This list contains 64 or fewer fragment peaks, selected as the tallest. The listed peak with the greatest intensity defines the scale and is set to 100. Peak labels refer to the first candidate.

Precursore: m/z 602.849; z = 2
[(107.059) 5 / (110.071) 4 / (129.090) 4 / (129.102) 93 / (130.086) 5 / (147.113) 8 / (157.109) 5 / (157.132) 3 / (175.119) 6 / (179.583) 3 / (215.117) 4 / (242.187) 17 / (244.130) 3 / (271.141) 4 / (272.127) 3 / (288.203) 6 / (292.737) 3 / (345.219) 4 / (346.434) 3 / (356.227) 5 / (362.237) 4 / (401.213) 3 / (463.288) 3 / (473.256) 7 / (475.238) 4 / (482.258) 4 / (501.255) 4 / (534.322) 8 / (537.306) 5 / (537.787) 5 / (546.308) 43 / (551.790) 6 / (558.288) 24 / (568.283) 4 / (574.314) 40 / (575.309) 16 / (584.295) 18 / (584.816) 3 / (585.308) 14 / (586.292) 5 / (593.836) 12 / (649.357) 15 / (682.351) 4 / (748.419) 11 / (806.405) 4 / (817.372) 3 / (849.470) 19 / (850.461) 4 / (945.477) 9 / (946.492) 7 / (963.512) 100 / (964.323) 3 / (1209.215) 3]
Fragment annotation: 147.113 (y1 +K); 362.237 (y3 +SK); 463.288 (y4 +T); 534.322 (y5 +A); 649.357 (y6 +D); 748.419 (y7 +V); 849.470 (y8 +T); 963.512 (y9 +N); 482.258 (y9++); 546.308 (y10++ +K); 242.187 (b2 +IK); 356.227 (b3 +N); 129.102 (y1-H2O); 130.086 (y1-NH3); 345.219 (y3-NH3); 946.492 (y9-NH3); 473.256 (y9-H2O++); 537.306 (y10-H2O++); 537.787 (y10-NH3++); 593.836 (prec-H2O++)
Putative peptide: IKNTVDATSKK
Confidence: confident
Runners-up: none in contention
Mods: none; Matched intensity: 63%; Bonds covered: 9 of 10; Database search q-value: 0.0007; From protein: Chemotaxis protein CheA (cheA, Q6LYR1); Taxon: Methanococcus maripaludis; Observed mass: 1203.683 Da; Order not fixed by the main ion series: S9-K10

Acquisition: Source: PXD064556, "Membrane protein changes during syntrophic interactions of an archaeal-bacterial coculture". The study's record names Nitratidesulfovibrio vulgaris str. Hildenborough and Methanococcus maripaludis S2. The study examines how membrane proteins change when the methanogenic archaeon Methanococcus maripaludis grows in syntrophic coculture with the bacterium Desulfovibrio vulgaris. Monocultures of each partner and cocultures were grown anaerobically in CCMA medium to stationary phase, in 5 biological replicates each, and analysed by label-free proteomics. Experimental condition: treatment: monoculture; material: whole cells; medium: CCMA medium, anaerobic, 37 °C; time: stationary phase. Digestion protease: trypsin. Fragmentation: HCD; instrument: Orbitrap Exploris 480.